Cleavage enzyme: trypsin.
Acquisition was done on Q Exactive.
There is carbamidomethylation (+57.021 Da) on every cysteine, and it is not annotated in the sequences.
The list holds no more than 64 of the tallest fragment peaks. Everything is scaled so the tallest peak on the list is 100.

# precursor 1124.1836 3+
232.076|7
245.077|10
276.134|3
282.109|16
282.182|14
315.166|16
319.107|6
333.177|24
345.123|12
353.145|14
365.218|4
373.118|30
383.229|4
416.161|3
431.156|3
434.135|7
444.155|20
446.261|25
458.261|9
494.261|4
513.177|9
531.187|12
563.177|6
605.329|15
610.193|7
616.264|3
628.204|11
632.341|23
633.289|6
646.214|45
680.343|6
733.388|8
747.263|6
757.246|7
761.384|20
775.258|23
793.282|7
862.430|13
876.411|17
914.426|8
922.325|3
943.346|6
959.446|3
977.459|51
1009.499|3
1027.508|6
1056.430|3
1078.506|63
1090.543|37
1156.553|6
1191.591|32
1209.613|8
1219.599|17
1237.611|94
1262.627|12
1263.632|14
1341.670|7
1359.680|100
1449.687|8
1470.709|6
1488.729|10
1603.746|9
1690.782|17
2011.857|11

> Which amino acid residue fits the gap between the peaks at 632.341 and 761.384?
Between the peaks lies a gap of 129.043, matching glutamate (E), for which the residue mass is 129.043.

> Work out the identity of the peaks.
232.076	internal CA
245.077	internal ED
276.134	internal FQ
282.182	internal PAL
315.166	y3-H2O
319.107	internal CAS
333.177	y3
373.118	internal PDC
383.229	internal PALT
431.156	internal DEW
434.135	internal DCAS
444.155	internal PDCA
446.261	y4
458.261	b4
531.187	internal PDCAS
605.329	b5
632.341	y5
646.214	internal PDCASD
680.343	y12++
733.388	b6
761.384	y6
862.430	b7
876.411	y7
959.446	b8-H2O
977.459	b8
1078.506	y9
1090.543	b9
1191.591	y10
1209.613	a10
1219.599	b10-H2O
1237.611	b10
1262.627	y11
1263.632	y11 M+1
1341.670	y12-H2O
1359.680	y12
1449.687	b12
1470.709	y13-H2O
1488.729	y13
1603.746	y14
1690.782	y15
2011.857	b17

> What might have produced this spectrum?
KSELFQEDLFPDCASDEPALTTDEWLEGK
Confidence: 99%